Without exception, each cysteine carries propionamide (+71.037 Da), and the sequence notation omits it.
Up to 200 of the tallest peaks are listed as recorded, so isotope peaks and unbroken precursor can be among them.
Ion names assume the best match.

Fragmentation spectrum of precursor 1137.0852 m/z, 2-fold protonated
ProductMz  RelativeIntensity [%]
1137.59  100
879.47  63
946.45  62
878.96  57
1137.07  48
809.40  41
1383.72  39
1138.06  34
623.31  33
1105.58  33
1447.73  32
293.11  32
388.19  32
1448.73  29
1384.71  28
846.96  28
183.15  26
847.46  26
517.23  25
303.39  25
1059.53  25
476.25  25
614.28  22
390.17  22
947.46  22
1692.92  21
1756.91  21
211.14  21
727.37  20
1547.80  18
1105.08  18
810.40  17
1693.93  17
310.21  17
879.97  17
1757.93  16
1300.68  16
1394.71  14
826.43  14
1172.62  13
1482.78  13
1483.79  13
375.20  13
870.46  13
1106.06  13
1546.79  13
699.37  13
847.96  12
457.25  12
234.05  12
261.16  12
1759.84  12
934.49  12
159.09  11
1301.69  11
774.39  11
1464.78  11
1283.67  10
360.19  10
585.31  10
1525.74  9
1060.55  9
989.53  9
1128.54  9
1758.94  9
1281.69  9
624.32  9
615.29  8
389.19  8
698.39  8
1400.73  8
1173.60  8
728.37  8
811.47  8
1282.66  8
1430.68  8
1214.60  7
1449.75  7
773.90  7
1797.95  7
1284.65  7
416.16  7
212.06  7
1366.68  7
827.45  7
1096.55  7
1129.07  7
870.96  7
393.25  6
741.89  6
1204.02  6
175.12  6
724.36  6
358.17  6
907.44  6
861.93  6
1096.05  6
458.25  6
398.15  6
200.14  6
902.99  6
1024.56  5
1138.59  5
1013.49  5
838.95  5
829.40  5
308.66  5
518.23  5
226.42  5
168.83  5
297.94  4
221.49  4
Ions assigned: 261.16 -> y2, 375.20 -> y3, 476.25 -> y4, 623.31 -> y5, 809.40 -> y6, 946.45 -> y7, 1059.53 -> y8, 1172.62 -> y9, 1300.68 -> y10, 1447.73 -> y11, 724.36 -> y11^2+, 1546.79 -> y12, 773.90 -> y12^2+, 1756.91 -> y14, 878.96 -> y14^2+, 388.19 -> b3, 517.23 -> b4, 614.28 -> b5, 727.37 -> b6, 826.43 -> b7, 1214.60 -> b10, 358.17 -> y3-NH3, 1282.66 -> y10-H2O, 1283.67 -> y10-NH3, 1383.72 -> y11-CH4SO, 1430.68 -> y11-NH3, 1482.78 -> y12-CH4SO, 741.89 -> y12-CH4SO^2+, 1692.92 -> y14-CH4SO, 846.96 -> y14-CH4SO^2+, 870.46 -> y14-NH3^2+, 934.49 -> y15-H2O^2+, 360.19 -> a3, 699.37 -> a6, 1105.08 -> prec-CH4SO^2+, 1128.54 -> prec-NH3^2+, 1137.07 -> prec^2+, 183.15 -> PL-CO internal, 211.14 -> PL internal, 293.11 -> YE internal, 310.21 -> PLV internal, 389.19 -> M[Oxidation]QL internal, 390.17 -> YEP internal, 457.25 -> PLVM[Oxidation] internal, 585.31 -> PLVM[Oxidation]Q internal, 698.39 -> PLVM[Oxidation]QL internal, 159.09 -> immonium W, 458.25 -> PLVM[Oxidation] internal 13C, 615.29 -> b5 13C, 728.37 -> b6 13C, 774.39 -> y12^2+ 13C, 810.40 -> y6 13C, 847.46 -> y14-CH4SO^2+ 13C, 847.96 -> y14-CH4SO^2+ 13C2, 870.96 -> y14-NH3^2+ 13C, 879.47 -> y14^2+ 13C, 879.97 -> y14^2+ 13C2, 947.46 -> y7 13C, 1105.58 -> prec-CH4SO^2+ 13C, 1301.69 -> y10 13C, 1384.71 -> y11-CH4SO 13C, 1448.73 -> y11 13C, 1483.79 -> y12-CH4SO 13C, 1547.80 -> y12 13C, 1693.93 -> y14-CH4SO 13C, 1757.93 -> y14 13C, 1758.94 -> y14 13C2
Putative peptide: [Gln->pyro-Glu]-QLYEPLVM[Oxidation]QLIHWFTNNK (0.99)
Modifications: cyclisation to pyroglutamate on the N-terminus and oxidation on M8
Monoisotopic mass: 2272.1351 Da
Intensity explained: 74%
Backbone bonds with an ion: 14 of 17
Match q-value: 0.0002
Observed mass: 2272.156 Da
Residues the ladder does not order: Q1-Y3, N17-K18

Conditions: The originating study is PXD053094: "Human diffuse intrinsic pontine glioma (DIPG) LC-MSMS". Sample: Homo sapiens. Recorded for this sample: material: anti-Flag immunoprecipitate from whole-cell lysate; extract: Flag affinity pull-down, SDS-PAGE gel bands. Protein digestion was performed with trypsin. Spectra from Q Exactive HF, fragmentation method HCD.